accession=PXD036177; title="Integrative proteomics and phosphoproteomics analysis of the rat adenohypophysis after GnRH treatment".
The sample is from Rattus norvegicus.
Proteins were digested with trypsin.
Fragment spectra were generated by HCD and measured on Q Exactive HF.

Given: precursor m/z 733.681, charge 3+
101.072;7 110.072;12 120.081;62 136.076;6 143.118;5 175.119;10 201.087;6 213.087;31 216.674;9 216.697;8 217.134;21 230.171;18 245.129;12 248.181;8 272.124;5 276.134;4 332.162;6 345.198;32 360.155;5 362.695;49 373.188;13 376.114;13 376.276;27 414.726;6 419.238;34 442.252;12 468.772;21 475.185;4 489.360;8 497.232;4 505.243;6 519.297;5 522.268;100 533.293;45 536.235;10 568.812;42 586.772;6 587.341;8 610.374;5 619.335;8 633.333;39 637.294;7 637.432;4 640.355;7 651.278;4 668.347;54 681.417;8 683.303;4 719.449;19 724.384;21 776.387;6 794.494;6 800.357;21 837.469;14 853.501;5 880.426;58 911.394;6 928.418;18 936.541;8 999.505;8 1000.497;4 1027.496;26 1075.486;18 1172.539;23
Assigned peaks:
| m/z | ion |
|---|---|
| 101.072 | imm Q |
| 120.081 | imm F |
| 136.076 | imm Y |
| 175.119 | y1+ |
| 213.087 | internal PD |
| 217.134 | internal FP-CO |
| 230.171 | intact tag |
| 245.129 | internal FP |
| 276.134 | internal FQ |
| 345.198 | b1+ |
| 360.155 | internal PDF |
| 373.188 | internal PFQ |
| 442.252 | b2+ |
| 505.243 | y4-NH3+ |
| 522.268 | y4+ |
| 536.235 | internal PPEPD |
| 586.772 | y9++ |
| 637.294 | y5+ |
| 640.355 | a4+ |
| 651.278 | internal PFQYD |
| 668.347 | b4+ |
| 683.303 | internal PPEPDF |
| 800.357 | y6+ |
| 880.426 | b6+ |
| 911.394 | y7-NH3+ |
| 928.418 | y7+ |
| 999.505 | a7+ |
| 1027.496 | b7+ |
| 1075.486 | y8+ |
| 1172.539 | y9+ |
Hits:
#1 (tmt)-DPPEPDFPFQYDPSYR, very strong
PTMs: a TMT 6/10/11-plex tag on the N-terminus
Elemental formula: C100[13C]4H140N21[15N]O31
Calculated monoisotopic mass: 2198.0159 Da
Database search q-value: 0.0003
Protein's organism: Rattus norvegicus
Residues whose order the peaks leave open: P3-E4, P5-D6, P13-Y15